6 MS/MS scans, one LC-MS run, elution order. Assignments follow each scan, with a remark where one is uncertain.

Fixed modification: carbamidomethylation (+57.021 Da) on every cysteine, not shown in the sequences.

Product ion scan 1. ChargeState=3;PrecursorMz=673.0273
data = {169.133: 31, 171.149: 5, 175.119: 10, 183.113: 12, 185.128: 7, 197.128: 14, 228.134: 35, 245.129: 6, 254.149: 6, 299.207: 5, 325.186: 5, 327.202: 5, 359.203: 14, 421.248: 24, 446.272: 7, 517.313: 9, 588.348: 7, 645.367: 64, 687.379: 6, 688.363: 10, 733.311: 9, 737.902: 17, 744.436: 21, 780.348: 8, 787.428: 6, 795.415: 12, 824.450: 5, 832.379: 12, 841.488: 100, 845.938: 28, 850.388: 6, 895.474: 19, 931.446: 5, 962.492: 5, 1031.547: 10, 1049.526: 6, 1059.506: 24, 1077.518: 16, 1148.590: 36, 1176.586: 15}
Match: not identified
Neutral mass: 2016.060 Da

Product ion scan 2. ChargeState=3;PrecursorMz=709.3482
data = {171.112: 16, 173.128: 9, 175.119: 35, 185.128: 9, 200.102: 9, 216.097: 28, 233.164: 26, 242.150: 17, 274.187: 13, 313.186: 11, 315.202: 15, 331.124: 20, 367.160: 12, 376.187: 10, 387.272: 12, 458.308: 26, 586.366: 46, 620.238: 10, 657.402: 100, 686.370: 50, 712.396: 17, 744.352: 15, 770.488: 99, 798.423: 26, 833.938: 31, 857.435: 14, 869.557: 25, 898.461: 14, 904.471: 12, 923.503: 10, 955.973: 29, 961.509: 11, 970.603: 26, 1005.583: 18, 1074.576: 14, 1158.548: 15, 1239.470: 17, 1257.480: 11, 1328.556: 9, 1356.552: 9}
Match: TNDEAGDGTTTATVLAQAIVR, carrying a sodium ion in place of a proton (+21.982 Da) at an undetermined site (prob. 90%)
Neutral mass: 2125.023 Da
Peak annotations: 175.119 y(1), 185.128 internal LA, 200.102 internal AQ, 216.097 b(2), 274.187 y(2), 313.186 internal LAQ, 331.124 b(3), 387.272 y(3), 458.308 y(4), 586.366 y(5), 657.402 y(6), 770.488 y(7), 798.423 y(16)^2+, 833.938 y(17)^2+, 869.557 y(8), 898.461 y(18)^2+, 955.973 y(19)^2+, 970.603 y(9), 1239.470 b(13)-18, 1257.480 b(13), 1328.556 a(14), 1356.552 b(14)

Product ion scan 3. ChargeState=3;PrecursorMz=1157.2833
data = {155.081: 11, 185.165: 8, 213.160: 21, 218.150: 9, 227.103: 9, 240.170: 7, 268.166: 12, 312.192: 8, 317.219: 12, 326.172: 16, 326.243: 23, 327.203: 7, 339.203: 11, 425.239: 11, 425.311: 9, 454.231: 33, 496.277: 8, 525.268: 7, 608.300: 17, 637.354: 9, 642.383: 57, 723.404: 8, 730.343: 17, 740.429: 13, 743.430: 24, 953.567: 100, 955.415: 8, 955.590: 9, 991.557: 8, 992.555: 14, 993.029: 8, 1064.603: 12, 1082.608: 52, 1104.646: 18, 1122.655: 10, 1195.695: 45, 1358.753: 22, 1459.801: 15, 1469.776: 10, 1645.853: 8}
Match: VILVNSNPATIM[Oxidation]TDPGLADATYIEPITPEVVAK at M+1 (prob. 80%); else VILVNSNPATIMTDP[Oxidation]GLADATYIEPITPEVVAK at M+1 (prob. 10%)
Neutral mass: 3468.828 Da (M+1 peak)
Peak annotations, taking the likeliest candidate: 155.081 internal PG, 185.165 a(2), 213.160 b(2), 218.150 y(2), 227.103 internal EP, 268.166 internal PGL, 312.192 internal PIT, 317.219 y(3), 326.172 internal PEV, 326.243 b(3), 327.203 internal LVN, 339.203 internal PGLA, 425.239 internal PEVV, 425.311 b(4), 454.231 internal PGLAD, 496.277 internal PEVVA, 525.268 internal PGLADA, 637.354 internal PITPEV, 642.383 y(6), 723.404 b(7)-17, 740.429 b(7), 743.430 y(7), 953.567 y(9), 991.557 b(10)-18, 992.555 b(10)-18 isotope, 1064.603 y(10)-18, 1082.608 y(10), 1104.646 b(11)-18, 1122.655 b(11), 1195.695 y(11), 1358.753 y(12), 1459.801 y(13), 1645.853 y(15)

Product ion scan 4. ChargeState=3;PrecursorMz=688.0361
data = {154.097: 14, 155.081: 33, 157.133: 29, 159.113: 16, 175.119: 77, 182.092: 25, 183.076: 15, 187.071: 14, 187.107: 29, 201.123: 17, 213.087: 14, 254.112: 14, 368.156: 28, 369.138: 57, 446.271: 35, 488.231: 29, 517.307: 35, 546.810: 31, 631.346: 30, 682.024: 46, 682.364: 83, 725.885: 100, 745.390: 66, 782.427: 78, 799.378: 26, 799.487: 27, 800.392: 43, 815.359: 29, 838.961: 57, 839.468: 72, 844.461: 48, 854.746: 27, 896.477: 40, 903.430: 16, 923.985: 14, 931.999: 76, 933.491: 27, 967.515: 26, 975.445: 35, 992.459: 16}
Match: QAADLLGSVDILVNNAGITR with a sodium ion in place of a proton (+21.982 Da); the site is not settled (prob. 90%)
Neutral mass: 2061.086 Da
Peak annotations: 159.113 internal SV-28, 175.119 y(1), 182.092 b(2)-18, 183.076 b(2)-17, 187.071 internal AD, 187.107 internal SV, 254.112 b(3)-17, 368.156 b(4)-18, 369.138 b(4)-17, 446.271 y(4), 517.307 y(5), 631.346 y(6), 682.024 parent-18^3+, 682.364 parent-17^3+, 725.885 y(14)^2+, 745.390 y(7), 782.427 y(15)^2+, 838.961 y(16)^2+, 839.468 y(16)^2+ isotope, 844.461 y(8), 896.477 y(17)^2+, 931.999 y(18)^2+, 967.515 y(19)^2+, 975.445 b(10)-17, 992.459 b(10)

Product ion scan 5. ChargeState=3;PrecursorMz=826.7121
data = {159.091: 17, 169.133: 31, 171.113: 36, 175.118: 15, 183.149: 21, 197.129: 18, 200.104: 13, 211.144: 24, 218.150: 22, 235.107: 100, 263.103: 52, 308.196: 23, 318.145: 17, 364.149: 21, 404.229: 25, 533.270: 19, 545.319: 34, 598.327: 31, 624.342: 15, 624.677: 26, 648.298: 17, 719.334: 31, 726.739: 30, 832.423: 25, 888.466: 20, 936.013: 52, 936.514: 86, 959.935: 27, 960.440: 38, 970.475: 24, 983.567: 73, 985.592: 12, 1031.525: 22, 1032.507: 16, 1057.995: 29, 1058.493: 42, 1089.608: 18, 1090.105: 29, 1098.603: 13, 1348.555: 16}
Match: DFTPVCTTEFGAVAQLADEWAK, carrying a sodium ion in place of a proton (+21.982 Da) at an undetermined site (prob. 90%)
Neutral mass: 2477.114 Da
Peak annotations: 159.091 imm. W, 218.150 y(2), 235.107 a(2), 263.103 b(2), 364.149 b(3), 404.229 y(3), 533.270 y(4), 648.298 y(5), 719.334 y(6), 832.423 y(7), 959.935 y(17)^2+, 960.440 y(17)^2+ isotope, 1057.995 y(19)^2+, 1058.493 y(19)^2+ isotope, 1348.555 b(12)

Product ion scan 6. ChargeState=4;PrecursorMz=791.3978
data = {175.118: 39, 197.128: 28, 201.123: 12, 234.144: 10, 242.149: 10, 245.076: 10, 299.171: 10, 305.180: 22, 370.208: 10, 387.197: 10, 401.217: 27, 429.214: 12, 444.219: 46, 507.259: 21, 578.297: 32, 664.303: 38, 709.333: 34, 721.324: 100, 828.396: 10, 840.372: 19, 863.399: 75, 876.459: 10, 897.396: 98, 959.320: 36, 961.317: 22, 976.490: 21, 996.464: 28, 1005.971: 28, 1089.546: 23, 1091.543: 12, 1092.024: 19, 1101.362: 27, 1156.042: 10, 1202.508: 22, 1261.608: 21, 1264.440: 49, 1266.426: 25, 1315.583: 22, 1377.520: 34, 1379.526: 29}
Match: AAVGASQIGVQGIDELEQIGDLLAAGGYGPDR and a sodium ion in place of a proton (+21.982 Da), position not fixed by the fragments (prob. 40%)
Neutral mass: 3161.562 Da
Peak annotations: 175.118 y(1), 242.149 b(3), 299.171 b(4), 370.208 b(5), 387.197 y(3), 444.219 y(4), 664.303 y(6), 721.324 y(7), 863.399 y(9), 976.490 y(10), 1005.971 y(19)^2+, 1261.608 y(13)

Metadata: Species in the dataset: Alteromonas macleodii and Ruegeria pomeroyi DSS-3. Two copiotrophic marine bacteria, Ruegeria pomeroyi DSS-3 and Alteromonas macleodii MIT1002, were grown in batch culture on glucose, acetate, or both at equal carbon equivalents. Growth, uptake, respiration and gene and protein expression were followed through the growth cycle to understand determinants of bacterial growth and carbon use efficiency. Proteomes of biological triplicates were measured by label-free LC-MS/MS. Recorded for this sample: strain: DSS-3; material: cells; medium: acetate. Proteolysis was carried out with trypsin. The instrument in this experiment was Orbitrap Fusion.